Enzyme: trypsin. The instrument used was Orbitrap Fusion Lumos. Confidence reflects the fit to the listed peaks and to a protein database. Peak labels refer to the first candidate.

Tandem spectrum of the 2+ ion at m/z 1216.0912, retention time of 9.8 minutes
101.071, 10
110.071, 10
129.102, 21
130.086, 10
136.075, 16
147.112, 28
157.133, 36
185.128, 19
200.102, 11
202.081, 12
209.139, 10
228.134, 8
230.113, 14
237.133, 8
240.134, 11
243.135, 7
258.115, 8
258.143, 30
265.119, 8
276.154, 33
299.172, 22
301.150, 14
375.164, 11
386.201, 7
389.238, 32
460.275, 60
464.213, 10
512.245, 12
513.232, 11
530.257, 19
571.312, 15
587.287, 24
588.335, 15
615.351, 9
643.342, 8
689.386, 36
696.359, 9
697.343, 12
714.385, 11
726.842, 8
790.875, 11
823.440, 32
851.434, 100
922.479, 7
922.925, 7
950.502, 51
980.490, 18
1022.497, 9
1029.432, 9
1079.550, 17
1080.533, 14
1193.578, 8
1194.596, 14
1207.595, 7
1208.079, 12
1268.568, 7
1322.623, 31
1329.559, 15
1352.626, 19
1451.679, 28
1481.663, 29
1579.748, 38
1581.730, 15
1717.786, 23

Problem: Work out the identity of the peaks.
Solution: 851.434: b9, 460.275: y4, 950.502: b10, 1579.748: b15, 689.386: y6, 157.133: a2, 276.154: y2, 389.238: y3, 823.440: a9, 1322.623: b13, 258.143: y2-H2O, 1481.663: y12, 1451.679: b14, 147.112: y1, 1717.786: y14, 299.172: b3, 129.102: y1-H2O, 185.128: b2, 1352.626: y11, 530.257: b6, 980.490: y8, 1079.550: b11, 136.075: imm(Y), 571.312: y5-NH3, 588.335: y5, 230.113: int TQ, 301.150: int TQA, 512.245: b6-H2O, 697.343: b8-NH3, 202.081: int NS, 790.875: y13++, 513.232: b6-NH3, 714.385: b8, 200.102: int QA, 209.139: int HV-CO, 110.071: imm(H), 101.071: imm(Q), 130.086: y1-NH3, 464.213: int YTQA, 696.359: b8-H2O, 237.133: int HV, 228.134: int IN, 643.342: b7, 1193.578: b12, 265.119: int YT, 1207.595: prec-NH3++, 243.135: int LE, 386.201: b4

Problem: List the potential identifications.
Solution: AINSSGLAHVENEEQYTQALEK, 99%